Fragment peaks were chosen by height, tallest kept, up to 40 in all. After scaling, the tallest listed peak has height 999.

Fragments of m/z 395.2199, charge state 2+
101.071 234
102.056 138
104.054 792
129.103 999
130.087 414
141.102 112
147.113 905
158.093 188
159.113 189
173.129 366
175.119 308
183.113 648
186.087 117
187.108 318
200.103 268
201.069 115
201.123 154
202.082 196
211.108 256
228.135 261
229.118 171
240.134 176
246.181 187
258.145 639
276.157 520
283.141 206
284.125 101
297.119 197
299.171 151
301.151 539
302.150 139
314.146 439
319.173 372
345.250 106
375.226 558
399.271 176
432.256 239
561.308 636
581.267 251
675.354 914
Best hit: INEISGR as its M+1 isotope (85%) / MNAQVVK (10%)
Mods: none
Intensity explained: 31%
Stretches of unproven order: S5-G6
Fragment matches (first sequence): [(675.354, "y6"), (258.145, "ISG internal"), (561.308, "y5"), (319.173, "y3"), (175.119, "y1"), (228.135, "b2"), (211.108, "b2-NH3"), (432.256, "y4"), (158.093, "y1-NH3"), (240.134, "ISG-H2O internal"), (302.150, "y3-NH3"), (102.056, "immonium E")]

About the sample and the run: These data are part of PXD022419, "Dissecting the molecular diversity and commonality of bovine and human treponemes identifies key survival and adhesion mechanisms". Experimental condition: material: cell pellet. Cleaved with trypsin. Instrument | Q Exactive.